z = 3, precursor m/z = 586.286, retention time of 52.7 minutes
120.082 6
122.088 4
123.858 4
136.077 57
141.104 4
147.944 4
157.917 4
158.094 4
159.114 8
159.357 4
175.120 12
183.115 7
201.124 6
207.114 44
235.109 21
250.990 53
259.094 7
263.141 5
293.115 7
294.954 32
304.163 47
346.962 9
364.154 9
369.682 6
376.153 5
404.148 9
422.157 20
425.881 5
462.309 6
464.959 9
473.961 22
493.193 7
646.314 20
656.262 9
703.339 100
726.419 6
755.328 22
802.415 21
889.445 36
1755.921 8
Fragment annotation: imm. Y at 136.077, y1-NH3 at 158.094, y1 at 175.120, int(LS-H2O) at 183.115, int(LS) at 201.124, a2 at 207.114, b2 at 235.109, int(EE) at 259.094, int(YV) at 263.141, int(YE) at 293.115, y2 at 304.163, b3 at 364.154, int(YEE-H2O) at 404.148, int(YEE) at 422.157, b4 at 493.193, y5 at 646.314, b5 at 656.262, y6 at 703.339, b6 at 755.328, y7 at 802.415, y8 at 889.445
Best hit: AYEEYVLSVGNLDER - 99%
PTMs: none
Chemical formula: C77H117N19O28
Calculated mass: 1755.8315 Da
Cleavages seen: 11 of 14
Protein match: Retinoblastoma-like protein 2 (RBL2, Q08999)
Species: Homo sapiens
Observed mass: 1755.836 Da
Residues whose order the peaks leave open: A1-Y2, N11-D13

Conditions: Species of origin: Homo sapiens. Protein cleavage by trypsin. These are HCD spectra.